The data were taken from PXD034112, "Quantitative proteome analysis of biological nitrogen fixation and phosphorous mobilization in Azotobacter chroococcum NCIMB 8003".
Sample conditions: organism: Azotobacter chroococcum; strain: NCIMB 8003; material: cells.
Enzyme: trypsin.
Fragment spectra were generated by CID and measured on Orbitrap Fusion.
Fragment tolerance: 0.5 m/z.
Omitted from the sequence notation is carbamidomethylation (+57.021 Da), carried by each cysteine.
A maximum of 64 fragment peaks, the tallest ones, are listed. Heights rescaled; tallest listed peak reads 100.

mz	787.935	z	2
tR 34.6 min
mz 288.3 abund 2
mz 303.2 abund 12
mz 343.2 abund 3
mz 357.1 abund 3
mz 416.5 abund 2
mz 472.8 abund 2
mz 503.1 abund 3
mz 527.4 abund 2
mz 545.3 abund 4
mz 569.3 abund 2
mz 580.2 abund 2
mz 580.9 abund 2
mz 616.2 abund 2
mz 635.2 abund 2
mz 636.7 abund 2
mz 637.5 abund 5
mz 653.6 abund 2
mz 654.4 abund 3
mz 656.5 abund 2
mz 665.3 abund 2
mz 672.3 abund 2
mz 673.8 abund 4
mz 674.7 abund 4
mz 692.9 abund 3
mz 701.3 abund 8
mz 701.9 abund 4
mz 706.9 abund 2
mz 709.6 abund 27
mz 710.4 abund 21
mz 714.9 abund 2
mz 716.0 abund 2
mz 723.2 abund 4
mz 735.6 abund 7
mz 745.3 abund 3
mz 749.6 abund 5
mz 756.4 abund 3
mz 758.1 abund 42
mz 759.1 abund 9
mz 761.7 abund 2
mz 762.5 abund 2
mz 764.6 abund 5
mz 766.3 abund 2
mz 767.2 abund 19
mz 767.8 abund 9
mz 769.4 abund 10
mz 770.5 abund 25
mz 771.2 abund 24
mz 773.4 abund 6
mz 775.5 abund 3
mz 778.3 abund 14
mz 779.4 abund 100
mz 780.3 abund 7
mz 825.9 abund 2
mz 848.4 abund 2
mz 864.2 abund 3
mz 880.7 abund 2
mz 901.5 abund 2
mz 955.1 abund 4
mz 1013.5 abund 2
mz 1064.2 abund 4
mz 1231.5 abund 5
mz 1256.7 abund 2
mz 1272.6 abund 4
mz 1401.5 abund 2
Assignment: RAELFRQELEQR (confident)
Chemical formula: C67H111N23O21; Cleavages seen: 6 of 11; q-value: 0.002; Neutral mass: 1573.855 Da; Order taken from the database: A2-E3, L4-R6, L9-E10, Q11-R12
Ions assigned: 303.2 -> y2 | 357.1 -> b3 | 545.3 -> y4 | 709.6 -> y11²⁺ | 756.4 -> b6-NH3 | 773.4 -> b6 | 779.4 -> precursor-H2O²⁺ | 901.5 -> b7 | 1013.5 -> b8-NH3 | 1272.6 -> b10